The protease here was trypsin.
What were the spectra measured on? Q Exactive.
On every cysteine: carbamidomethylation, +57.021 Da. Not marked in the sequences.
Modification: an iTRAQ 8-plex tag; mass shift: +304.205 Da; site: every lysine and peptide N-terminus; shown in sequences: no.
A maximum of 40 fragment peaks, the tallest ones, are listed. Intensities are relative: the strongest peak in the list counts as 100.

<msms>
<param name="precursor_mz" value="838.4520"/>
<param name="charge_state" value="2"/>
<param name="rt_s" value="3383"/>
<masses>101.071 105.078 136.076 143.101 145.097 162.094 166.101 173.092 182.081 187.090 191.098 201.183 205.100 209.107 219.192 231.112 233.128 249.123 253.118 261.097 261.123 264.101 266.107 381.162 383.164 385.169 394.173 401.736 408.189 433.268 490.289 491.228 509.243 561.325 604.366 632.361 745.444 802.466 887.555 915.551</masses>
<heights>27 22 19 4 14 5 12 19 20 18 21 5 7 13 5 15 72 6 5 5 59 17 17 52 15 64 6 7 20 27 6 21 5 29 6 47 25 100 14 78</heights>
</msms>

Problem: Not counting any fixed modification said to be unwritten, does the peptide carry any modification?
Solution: Modifications to report: none.

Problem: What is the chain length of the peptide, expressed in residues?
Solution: 13 residues.

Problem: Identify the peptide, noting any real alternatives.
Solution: QGAAIGIPYFTAY (99%)

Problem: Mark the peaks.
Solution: 101.071 imm Q, 136.076 imm Y, 182.081 y1, 253.118 y2, 408.189 internal-PYF, 433.268 b1, 490.289 b2, 561.325 b3, 604.366 a4, 632.361 b4, 745.444 b5, 802.466 b6, 887.555 a7, 915.551 b7

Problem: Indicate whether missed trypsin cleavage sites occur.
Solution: Zero.